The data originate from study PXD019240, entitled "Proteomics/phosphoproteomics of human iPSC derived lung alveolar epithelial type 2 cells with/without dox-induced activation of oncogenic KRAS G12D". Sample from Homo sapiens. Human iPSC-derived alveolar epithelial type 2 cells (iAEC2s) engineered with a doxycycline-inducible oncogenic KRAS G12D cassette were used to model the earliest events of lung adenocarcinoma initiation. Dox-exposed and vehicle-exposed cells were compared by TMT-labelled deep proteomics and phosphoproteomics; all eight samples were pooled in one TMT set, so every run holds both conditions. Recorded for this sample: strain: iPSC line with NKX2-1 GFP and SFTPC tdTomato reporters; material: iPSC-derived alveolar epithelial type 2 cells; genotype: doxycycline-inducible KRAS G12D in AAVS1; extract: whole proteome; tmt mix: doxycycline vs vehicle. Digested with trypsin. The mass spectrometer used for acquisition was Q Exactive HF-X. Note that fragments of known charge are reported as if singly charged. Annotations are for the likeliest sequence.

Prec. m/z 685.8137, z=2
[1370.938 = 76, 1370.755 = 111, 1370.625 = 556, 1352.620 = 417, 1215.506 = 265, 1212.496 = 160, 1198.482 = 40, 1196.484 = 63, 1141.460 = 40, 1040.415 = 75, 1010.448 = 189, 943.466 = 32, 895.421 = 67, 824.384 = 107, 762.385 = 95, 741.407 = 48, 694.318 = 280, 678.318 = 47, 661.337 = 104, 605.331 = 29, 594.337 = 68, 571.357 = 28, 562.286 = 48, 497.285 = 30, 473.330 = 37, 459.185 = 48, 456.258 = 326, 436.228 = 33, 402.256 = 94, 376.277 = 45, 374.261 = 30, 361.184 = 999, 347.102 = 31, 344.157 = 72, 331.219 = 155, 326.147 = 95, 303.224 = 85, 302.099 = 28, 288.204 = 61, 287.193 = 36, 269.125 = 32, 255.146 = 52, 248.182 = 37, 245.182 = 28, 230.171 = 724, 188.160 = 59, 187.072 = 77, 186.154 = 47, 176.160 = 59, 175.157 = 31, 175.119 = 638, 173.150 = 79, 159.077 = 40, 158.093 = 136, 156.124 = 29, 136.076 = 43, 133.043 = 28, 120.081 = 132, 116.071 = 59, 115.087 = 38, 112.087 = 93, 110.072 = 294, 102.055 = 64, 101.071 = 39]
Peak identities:
  102.055 Imm-E
  112.087 Imm-R-17
  120.081 Imm-F
  133.043 Imm-C(cam)
  158.093 y1-17
  175.119 y1
  230.171 whole tag
  302.099 internal DGE
  303.224 a1
  331.219 b1
  344.157 y3-17
  347.102 internal AC[Carbamidomethyl]D
  361.184 y3
  374.261 a2
  402.256 b2
  459.185 y4-17
  562.286 b3
  694.318 y6
  824.384 b5
  895.421 b6
  1010.448 b7
  1040.415 y9
  1370.625 p
Peptide matches:
* [TMT6plex]-TAC[Carbamidomethyl]DFADGER - 99%
Molecular formula: C53[13C]4H88N15[15N]O21S; Precursor mass error: -0.5 ppm; Backbone bonds with an ion: 8 of 9; Precursor neutral mass: 1369.613 Da; Specificity: one end was not made by the enzyme; Order not fixed by the main ion series: G8-E9